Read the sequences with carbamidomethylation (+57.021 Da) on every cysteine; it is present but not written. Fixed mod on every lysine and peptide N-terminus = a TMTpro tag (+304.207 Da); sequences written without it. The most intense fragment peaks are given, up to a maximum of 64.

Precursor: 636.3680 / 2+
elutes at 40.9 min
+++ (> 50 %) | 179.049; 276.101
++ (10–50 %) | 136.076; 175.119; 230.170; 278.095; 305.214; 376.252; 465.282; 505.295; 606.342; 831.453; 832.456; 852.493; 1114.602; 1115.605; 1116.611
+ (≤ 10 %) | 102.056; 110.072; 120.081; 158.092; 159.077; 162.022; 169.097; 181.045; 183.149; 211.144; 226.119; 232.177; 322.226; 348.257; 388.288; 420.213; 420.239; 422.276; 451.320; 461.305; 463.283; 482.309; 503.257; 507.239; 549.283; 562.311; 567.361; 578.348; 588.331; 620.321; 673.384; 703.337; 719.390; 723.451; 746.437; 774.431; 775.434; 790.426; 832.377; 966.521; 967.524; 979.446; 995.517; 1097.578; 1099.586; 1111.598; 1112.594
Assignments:
- 175.12: y1 +R
- 482.31: y4 +PPL
- 723.45: y7 +AVA
- 852.49: y8 +E
- 420.24: b1 +D
- 549.28: b2 +E
- 620.32: b3 +A
- 719.39: b4 +V
- 790.43: b5 +A
- 158.09: y1-NH3
- 465.28: y4-NH3
- 966.52: b7-H2O
- 102.06: imm E
- 305.21: whole tag
Suggested sequence: DEAVAPPLR
Chance of being right: 90%
Close rivals: n/a
Formula: C50[13C]7H95N13[15N]2O17 | Monoisotopic mass: 1270.7206 Da | Precursor error: +0.7 ppm | Intensity explained: 16% | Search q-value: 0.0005 | Residues whose order the peaks leave open: P6-L8

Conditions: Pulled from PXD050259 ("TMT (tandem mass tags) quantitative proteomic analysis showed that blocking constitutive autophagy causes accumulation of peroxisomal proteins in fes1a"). The specimen is from Arabidopsis thaliana. Experimental condition: material: seedlings; medium: MS solid medium. Digestion of the proteins employed trypsin. MS2 spectra: HCD, acquired on Q Exactive HF.